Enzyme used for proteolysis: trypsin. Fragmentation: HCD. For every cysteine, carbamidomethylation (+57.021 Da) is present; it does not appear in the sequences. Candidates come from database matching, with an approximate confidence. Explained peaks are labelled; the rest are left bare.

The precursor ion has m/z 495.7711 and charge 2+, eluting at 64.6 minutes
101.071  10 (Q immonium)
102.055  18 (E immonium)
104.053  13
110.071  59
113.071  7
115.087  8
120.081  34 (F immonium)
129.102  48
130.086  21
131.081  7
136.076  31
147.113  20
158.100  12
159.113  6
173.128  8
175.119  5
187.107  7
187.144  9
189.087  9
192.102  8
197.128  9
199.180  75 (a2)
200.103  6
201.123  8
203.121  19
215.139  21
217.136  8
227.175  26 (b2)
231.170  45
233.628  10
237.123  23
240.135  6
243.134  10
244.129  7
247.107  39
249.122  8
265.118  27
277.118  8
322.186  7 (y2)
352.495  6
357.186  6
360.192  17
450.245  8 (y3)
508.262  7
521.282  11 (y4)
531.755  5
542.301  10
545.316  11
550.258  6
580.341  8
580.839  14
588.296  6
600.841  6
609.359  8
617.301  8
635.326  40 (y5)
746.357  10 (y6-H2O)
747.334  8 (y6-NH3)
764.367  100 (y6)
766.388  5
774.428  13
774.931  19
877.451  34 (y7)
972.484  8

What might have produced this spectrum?
ILENAQRF (0.99)

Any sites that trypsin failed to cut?
The number of missed sites is 1: after R7.